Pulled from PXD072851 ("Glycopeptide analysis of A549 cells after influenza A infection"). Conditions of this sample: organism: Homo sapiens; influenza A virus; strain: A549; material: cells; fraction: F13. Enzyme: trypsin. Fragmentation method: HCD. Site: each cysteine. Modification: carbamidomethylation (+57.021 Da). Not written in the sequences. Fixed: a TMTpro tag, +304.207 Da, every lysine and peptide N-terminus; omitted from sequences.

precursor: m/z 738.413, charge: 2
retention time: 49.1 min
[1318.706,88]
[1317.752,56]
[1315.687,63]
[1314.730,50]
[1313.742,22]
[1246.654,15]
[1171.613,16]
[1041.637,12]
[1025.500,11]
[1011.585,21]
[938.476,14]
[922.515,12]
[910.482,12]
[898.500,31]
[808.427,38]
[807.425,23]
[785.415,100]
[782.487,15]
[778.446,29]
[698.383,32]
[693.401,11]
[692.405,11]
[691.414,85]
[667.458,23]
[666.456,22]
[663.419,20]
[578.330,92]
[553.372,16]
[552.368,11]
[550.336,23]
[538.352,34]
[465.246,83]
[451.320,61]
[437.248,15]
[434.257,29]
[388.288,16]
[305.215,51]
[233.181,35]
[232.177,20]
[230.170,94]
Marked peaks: y4 785.415; b2 578.330; b3 691.414; b1 465.246; y1 451.320; whole tag 305.215; y2 538.352; y3 698.383; y5 898.500; b4 778.446; a2 550.336; y6 1011.585; a3 663.419; a1 437.248; b5 938.476; a5 910.482; b6 1025.500
Rank 1: CLISCSK - 0.99
Molecular formula: C50[13C]14H112N12[15N]4O18S2
Intensity explained: 51%
Taxon: Homo sapiens
Observed mass: 1474.811 Da